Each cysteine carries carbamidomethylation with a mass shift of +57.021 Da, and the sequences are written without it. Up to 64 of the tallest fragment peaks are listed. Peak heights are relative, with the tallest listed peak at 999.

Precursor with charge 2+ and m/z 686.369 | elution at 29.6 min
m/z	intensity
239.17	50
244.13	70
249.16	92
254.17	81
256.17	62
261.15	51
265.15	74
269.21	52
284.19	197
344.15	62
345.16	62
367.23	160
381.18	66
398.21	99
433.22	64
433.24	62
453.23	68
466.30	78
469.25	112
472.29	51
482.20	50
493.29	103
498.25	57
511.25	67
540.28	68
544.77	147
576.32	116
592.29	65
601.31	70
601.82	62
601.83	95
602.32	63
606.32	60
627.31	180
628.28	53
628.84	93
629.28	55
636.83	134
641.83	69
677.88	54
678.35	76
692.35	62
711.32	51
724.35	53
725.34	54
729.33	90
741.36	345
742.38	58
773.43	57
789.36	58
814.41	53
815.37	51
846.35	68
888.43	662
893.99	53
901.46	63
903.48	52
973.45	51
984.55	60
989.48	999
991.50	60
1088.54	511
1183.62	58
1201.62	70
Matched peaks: 261.15 = y2; 398.21 = y3; 469.25 = y4; 540.28 = y5; 627.31 = y6; 741.36 = y7; 888.43 = y8; 989.48 = y9; 1088.54 = y10; 544.77 = y10^2+; 1201.62 = y11; 601.31 = y11^2+; 636.83 = y12^2+; 284.19 = b3; 903.48 = b9; 244.13 = y2-NH3; 381.18 = y3-NH3; 724.35 = y7-NH3; 1183.62 = y11-H2O; 466.30 = b5-H2O; 344.15 = NSAA internal
Candidates:
- VALVTFNSAAHNK [99%]
Modifications: none; Elemental formula: C61H98N18O18; Monoisotopic mass: 1370.7306 Da; Share of listed intensity explained: 58%; Bond coverage: 11 of 12; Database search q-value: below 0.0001; Source protein: Cullin-associated NEDD8-dissociated protein 1 (CAND1, Q86VP6); Organism: Homo sapiens; Observed mass: 1370.723 Da; Residues whose order the peaks leave open: N12-K13

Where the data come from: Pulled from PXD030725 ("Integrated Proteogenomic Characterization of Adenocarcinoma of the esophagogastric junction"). In terms of species, the sample is from Homo sapiens. Enzyme: trypsin. The instrument was autoflex.